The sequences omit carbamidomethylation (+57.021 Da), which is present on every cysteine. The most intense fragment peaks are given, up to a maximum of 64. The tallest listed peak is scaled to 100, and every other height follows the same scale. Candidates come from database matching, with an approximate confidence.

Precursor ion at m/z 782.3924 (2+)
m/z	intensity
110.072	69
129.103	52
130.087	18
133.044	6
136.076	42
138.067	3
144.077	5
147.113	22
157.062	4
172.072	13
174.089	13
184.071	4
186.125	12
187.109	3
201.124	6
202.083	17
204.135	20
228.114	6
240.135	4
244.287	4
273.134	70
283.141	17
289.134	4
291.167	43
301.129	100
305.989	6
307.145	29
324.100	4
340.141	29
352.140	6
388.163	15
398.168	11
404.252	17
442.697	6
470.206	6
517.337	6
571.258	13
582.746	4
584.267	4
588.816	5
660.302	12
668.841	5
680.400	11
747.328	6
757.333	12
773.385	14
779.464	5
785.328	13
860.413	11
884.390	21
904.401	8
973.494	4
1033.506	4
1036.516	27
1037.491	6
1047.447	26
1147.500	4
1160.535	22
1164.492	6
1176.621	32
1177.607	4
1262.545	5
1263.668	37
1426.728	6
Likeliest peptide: HYSPNADVYIISGK
Probability correct: 0.99
Not ruled out: n/a
Molecular formula: C71H106N18O22 | Calculated mass: 1562.7729 Da | Error: -1.7 ppm | Backbone bonds with an ion: 10 of 13 | Neutral mass: 1562.770 Da
Ions assigned:
110.072	69	immonium H
129.103	52	y1-H2O
130.087	18	y1-NH3
133.044	6	none
136.076	42	immonium Y
138.067	3	none
144.077	5	none
147.113	22	y1
157.062	4	none
172.072	13	none
174.089	13	none
184.071	4	none
186.125	12	y2-H2O
187.109	3	y2-NH3
201.124	6	IS internal
202.083	17	none
204.135	20	y2
228.114	6	none
240.135	4	none
244.287	4	none
273.134	70	a2
283.141	17	PNA internal
289.134	4	none
291.167	43	y3
301.129	100	b2
305.989	6	none
307.145	29	none
324.100	4	none
340.141	29	none
352.140	6	none
388.163	15	b3
398.168	11	PNAD internal
404.252	17	y4
442.697	6	b8++
470.206	6	none
517.337	6	y5
571.258	13	none
582.746	4	none
584.267	4	none
588.816	5	y11++
660.302	12	PNADVY internal
668.841	5	none
680.400	11	y6
747.328	6	none
757.333	12	none
773.385	14	parent-H2O++
779.464	5	y7
785.328	13	b7
860.413	11	none
884.390	21	b8
904.401	8	none
973.494	4	none
1033.506	4	none
1036.516	27	none
1037.491	6	none
1047.447	26	b9
1147.500	4	none
1160.535	22	b10
1164.492	6	none
1176.621	32	y11
1177.607	4	none
1262.545	5	none
1263.668	37	y12
1426.728	6	y13
Likely also present: NSVDDKFWTYCK/2 at m/z 781.85, with 202.083 b2 | 307.145 y2 | 470.206 y3 | 571.258 y4 | 757.333 y5 | 904.401 y6 | 1262.545 y9

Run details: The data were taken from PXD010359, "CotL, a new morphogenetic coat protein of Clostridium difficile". Derived from Clostridioides difficile 630. The sample: strain: 630; material: spores; extract: total spore proteins, urea 8 M. Cleavage enzyme: trypsin. Tandem mass spectra were obtained on Q Exactive HF by means of HCD fragmentation.